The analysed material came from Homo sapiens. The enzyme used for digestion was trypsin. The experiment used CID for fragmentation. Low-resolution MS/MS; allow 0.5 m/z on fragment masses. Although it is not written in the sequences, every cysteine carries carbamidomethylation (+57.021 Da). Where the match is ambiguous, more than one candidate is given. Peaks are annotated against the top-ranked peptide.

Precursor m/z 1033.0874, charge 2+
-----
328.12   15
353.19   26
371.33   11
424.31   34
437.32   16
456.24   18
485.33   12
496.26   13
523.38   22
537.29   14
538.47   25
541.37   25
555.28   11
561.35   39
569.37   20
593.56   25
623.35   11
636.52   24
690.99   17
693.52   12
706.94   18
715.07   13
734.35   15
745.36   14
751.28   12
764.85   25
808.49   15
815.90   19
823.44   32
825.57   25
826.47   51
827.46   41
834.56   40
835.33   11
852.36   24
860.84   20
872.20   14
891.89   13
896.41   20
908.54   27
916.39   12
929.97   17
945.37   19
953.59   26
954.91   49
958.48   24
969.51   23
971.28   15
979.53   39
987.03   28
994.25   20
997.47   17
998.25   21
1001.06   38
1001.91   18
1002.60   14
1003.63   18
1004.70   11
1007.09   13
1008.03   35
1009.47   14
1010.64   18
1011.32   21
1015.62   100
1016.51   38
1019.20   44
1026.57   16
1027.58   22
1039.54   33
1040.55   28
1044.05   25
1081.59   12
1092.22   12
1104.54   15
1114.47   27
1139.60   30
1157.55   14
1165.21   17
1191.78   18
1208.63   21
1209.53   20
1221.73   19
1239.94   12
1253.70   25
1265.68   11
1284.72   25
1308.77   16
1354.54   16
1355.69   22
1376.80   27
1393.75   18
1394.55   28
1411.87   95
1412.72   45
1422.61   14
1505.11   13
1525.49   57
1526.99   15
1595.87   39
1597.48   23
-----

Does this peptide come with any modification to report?
Modifications to report: none.

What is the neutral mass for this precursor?
2064.160 Da, calculated as (m/z − 1.00728) × 2.

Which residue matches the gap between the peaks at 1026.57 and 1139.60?
Gap 113.03: leucine or isoleucine (L/I), residue mass 113.08.

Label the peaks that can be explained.
- 561.35: y5
- 826.47: y7
- 1026.57: y9
- 1139.60: y10
- 1253.70: y11
- 1411.87: y13
- 1595.87: y15
- 541.37: b6
- 1039.54: b11
- 1376.80: b14
- 808.49: y7-H2O
- 1393.75: y13-H2O
- 523.38: b6-H2O
- 636.52: b7-H2O
- 693.52: b8-H2O
- 908.54: b10-H2O
- 1221.73: b13-H2O
- 371.33: a4
- 1040.55: b11 M+1
- 1412.72: y13 M+1

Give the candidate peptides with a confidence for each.
VVTVAALGTNISIHKDEIGK
Est. probability: 98%